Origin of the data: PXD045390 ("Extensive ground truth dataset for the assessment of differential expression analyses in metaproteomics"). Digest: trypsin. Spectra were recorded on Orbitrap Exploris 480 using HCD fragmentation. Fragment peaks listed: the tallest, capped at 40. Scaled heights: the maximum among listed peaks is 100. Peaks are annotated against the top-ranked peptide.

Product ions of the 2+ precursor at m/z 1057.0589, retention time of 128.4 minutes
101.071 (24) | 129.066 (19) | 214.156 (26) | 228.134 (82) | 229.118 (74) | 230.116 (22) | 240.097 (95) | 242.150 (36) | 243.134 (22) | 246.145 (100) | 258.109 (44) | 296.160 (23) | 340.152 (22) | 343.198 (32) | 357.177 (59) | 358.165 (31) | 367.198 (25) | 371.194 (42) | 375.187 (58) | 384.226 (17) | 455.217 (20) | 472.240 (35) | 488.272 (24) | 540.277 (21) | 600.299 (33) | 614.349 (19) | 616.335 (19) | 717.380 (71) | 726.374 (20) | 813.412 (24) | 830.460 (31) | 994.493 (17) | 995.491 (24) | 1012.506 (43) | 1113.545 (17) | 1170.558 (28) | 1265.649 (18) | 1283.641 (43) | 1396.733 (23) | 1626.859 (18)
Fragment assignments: 246.145 -> y2 | 375.187 -> y3 | 488.272 -> y4 | 616.335 -> y6 | 717.380 -> y7 | 830.460 -> y8 | 242.150 -> b2 | 384.226 -> b4 | 1012.506 -> b10 | 1113.545 -> b11 | 1170.558 -> b12 | 1283.641 -> b13 | 1396.733 -> b14 | 228.134 -> y2-H2O | 229.118 -> y2-NH3 | 357.177 -> y3-H2O | 358.165 -> y3-NH3 | 296.160 -> b3-NH3 | 367.198 -> b4-NH3 | 540.277 -> b6-H2O | 994.493 -> b10-H2O | 1265.649 -> b13-H2O | 101.071 -> a1 | 214.156 -> a2 | 129.066 -> int(GA) | 230.116 -> int(AAS) | 240.097 -> int(EQ-H2O) | 243.134 -> int(IE) | 258.109 -> int(EQ) | 343.198 -> int(IAAS) | 371.194 -> int(IEQ) | 455.217 -> int(PEEV)
Interpretation: QIAASSPEEVTGLITGAIEQV
Match confidence: 99%
PTMs: none
Molecular formula: C91H153N23O34
Matched intensity: 86%
Bond coverage: 11 of 20
Residues the ladder does not order: Q1-I2, S5-V10, G16-A17, Q20-V21